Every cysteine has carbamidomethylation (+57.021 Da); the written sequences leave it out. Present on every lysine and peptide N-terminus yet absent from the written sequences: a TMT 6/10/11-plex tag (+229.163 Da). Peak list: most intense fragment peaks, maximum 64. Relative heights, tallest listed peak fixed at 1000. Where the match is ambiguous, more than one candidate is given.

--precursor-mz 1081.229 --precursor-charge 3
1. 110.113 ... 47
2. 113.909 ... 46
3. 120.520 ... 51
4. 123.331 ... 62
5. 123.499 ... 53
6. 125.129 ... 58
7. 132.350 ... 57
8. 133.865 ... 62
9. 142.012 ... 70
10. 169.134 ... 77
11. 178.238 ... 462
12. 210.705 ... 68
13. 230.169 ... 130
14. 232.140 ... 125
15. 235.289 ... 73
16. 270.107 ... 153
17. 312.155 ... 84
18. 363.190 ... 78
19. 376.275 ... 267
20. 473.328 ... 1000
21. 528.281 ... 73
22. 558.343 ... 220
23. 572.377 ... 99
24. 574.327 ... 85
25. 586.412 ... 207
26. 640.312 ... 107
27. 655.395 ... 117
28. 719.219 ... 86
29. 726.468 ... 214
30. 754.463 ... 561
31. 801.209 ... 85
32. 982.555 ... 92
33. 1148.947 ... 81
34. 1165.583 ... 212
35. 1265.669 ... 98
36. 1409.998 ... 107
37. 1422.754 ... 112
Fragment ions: y2 +GR (232.140); y5 +QTL (574.327); y10 (1165.583); b3 +TVQ (558.343); b4 +P (655.395); b5 +V (754.463); b7 +PM (982.555); a5 (726.468); internal GPD (270.107); internal PVD (312.155); whole tag (230.169)
Assignment: TVQPVPMGPDGLPVDASSVSNNYIQTLGR
Match probability: 90%
Modified residues: only the fixed ones; Theoretical neutral mass: 3240.6652 Da; Cleavages seen: 7 of 28; Observed mass: 3240.665 Da; Order taken from the database: T1-Q3, P6-M7, G8-V19, S20-I24, Q25-L27, G28-R29

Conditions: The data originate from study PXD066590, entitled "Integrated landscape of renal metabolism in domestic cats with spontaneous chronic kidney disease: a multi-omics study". Material from Felis catus was analysed. Sample details: material: kidney cortex. enzyme=trypsin. Spectra were acquired on Orbitrap Fusion Lumos.